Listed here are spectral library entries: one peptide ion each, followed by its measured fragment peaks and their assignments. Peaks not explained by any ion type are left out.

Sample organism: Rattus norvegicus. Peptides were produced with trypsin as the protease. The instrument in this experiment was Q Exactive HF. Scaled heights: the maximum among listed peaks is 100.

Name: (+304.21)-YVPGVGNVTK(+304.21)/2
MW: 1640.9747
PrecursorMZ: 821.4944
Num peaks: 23
254.150 2 int(VPG)
305.214 10 tag ion
425.215 2 int(PGVGN)
440.283 14 a1
451.320 16 y1
468.278 64 b1
524.282 5 int(PGVGNV)
539.351 13 a2
552.368 20 y2
567.346 64 b2
651.436 7 y3
721.421 6 b4
765.480 5 y4
812.988 2 p-NH3(2+)
813.483 2 p-NH3(2+) M+1
877.511 3 b6
978.590 7 y7
1057.628 5 y8-H2O
1062.630 2 a8
1075.643 100 y8
1090.622 6 b8
1174.713 14 y9
1191.670 3 b9
Certainty: very high, 99%

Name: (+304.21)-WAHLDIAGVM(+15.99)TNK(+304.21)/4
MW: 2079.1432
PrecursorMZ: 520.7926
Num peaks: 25
110.071 26 immonium H
157.097 2 int(GV)
305.215 16 tag ion
350.199 20 b3(2+)
366.179 2 int(HLD)
451.320 24 y1
491.294 6 b1
548.337 4 y2-NH3
562.331 21 b2
565.364 12 y2
649.384 2 y3-NH3
666.411 11 y3
671.395 14 a3
699.390 8 b3
751.410 2 y11-NH3(2+)
812.475 8 b4
927.501 100 b5
1012.590 16 a6
1040.584 23 b6
1093.613 2 b7-H2O
1111.622 17 b7
1140.649 2 a8
1168.643 54 b8
1239.716 7 a9
1267.712 4 b9
Certainty: very high, 99%

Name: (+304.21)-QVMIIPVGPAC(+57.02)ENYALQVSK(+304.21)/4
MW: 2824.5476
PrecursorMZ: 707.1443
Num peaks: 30
136.076 19 immonium Y
169.134 8 int(PV-CO)
197.129 3 int(PV)
242.150 4 int(LQ)
254.150 9 int(PVG)
305.215 5 tag ion
329.128 3 int(PAC(+57.02))
422.240 4 int(PVGPA)
433.273 14 b1
451.320 43 y1
458.171 4 int(PAC(+57.02)E)
532.342 36 b2
538.352 71 y2
582.270 3 int(PVGPAC(+57.02))
635.388 3 a3
637.421 35 y3
663.383 86 b3
735.277 4 int(PAC(+57.02)ENY)
747.469 6 y4-H2O
748.460 12 y4-NH3
765.480 20 y4
776.466 100 b4
861.556 4 a5
878.563 14 y5
889.550 60 b5
949.601 11 y6
1085.673 5 b7
1112.666 4 y7
1142.695 3 b8
1937.013 8 y15
Certainty: very high, 99%